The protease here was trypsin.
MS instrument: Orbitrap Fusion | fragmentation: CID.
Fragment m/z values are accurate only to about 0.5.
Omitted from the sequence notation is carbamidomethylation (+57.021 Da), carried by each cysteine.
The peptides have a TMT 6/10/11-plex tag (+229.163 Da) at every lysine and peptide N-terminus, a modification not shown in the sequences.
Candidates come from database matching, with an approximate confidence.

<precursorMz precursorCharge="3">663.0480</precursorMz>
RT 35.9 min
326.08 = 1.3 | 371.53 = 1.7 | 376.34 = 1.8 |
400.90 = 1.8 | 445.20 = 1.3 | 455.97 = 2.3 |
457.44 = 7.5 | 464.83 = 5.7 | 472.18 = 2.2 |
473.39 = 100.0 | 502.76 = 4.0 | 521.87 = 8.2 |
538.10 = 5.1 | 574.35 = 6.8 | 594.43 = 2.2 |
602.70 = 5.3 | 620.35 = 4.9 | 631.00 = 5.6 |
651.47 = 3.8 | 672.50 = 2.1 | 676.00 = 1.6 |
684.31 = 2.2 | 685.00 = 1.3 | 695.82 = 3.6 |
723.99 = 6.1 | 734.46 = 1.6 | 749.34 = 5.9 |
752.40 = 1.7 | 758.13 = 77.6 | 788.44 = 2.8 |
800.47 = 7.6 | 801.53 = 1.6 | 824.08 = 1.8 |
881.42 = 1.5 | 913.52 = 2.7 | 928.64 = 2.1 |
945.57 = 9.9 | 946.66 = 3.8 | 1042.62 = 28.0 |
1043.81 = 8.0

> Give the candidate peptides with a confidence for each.
ISEIQLEPNNFPK
Estimated probability: 0.99

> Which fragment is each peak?
457.44: b6^2+, 473.39: y2 or y6^2+, 521.87: b7^2+, 538.10: y7^2+, 594.43: y8^2+, 620.35: y3, 672.50: b4, 684.31: b10^2+, 734.46: y4, 758.13: b11^2+, 800.47: b5, 801.53: b5 isotope, 913.52: b6, 945.57: y6, 946.66: y6 isotope, 1042.62: b7, 1043.81: b7 isotope

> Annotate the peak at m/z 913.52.
Peak at m/z 913.52, assigned b6: the first 6 residues (ISEIQL), charge 1+.

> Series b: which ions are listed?
b4, b5, b6, b7, b10 and b11.

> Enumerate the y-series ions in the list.
y3, y4, y6, y7 and y8.